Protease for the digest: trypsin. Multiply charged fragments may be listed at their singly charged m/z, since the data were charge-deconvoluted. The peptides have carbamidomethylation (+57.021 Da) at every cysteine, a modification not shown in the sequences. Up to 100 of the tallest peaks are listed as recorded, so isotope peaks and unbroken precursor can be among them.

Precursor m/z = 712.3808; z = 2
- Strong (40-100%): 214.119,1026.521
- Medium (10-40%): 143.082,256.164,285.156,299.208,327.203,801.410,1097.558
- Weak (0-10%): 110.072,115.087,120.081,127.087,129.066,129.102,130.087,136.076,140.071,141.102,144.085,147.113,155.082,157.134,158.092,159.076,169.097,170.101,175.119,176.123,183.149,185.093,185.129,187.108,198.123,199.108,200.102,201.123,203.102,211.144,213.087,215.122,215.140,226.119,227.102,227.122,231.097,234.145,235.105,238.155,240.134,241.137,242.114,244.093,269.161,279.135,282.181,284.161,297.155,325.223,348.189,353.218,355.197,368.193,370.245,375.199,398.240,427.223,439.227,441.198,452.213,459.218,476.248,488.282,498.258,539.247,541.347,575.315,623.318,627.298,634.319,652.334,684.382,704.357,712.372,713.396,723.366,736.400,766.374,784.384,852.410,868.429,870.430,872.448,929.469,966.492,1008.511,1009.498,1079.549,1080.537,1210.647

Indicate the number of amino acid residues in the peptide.
Its length is 15 residues.

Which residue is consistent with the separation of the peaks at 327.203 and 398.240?
The interval measures 71.037 and matches alanine (A), residue mass 71.037.

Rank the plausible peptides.
AAALAPGAPESLAER (99%)

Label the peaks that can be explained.
a2 115.087, PG-CO internal 127.087, GA internal 129.066, AP-CO internal 141.102, b2 143.082, b2 iso1 144.085, PG internal 155.082, AL-CO internal 157.134, y1-NH3 158.092, AP internal 169.097, AP internal iso1 170.101, y1 175.119, y1 iso1 176.123, AL internal 185.129, PE-CO internal 199.108, SL internal 201.123, b3 214.119, b3 iso1 215.122, APG internal 226.119, PE internal 227.102, APG internal iso1 227.122, AAL internal 256.164, LAP internal 282.181, APGA internal 297.155, a4 299.208, b4 327.203, ALAP internal 353.218, a5 370.245, y3 375.199, b5 398.240, PGAPE internal 452.213, y4 488.282, PESLA internal 498.258, PGAPES internal 539.247, y5 575.315, PESLAE internal 627.298, y6 704.357, y7-NH3 784.384, y7 801.410, y8 872.448, y9 929.469, y10-H2O 1008.511, y10-NH3 1009.498, y10 1026.521, y11-H2O 1079.549, y11-NH3 1080.537, y11 1097.558, y12 1210.647

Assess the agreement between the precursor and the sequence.
The error is +0.2 ppm relative to the theoretical m/z of 712.3806.

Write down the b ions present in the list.
b2, b3, b4 and b5.

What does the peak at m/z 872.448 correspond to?
The m/z 872.448 peak is y8, meaning the last 8 residues (APESLAER), charge 1+.

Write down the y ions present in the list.
y1, y3, y4, y5, y6, y7, y8, y9, y10, y11 and y12.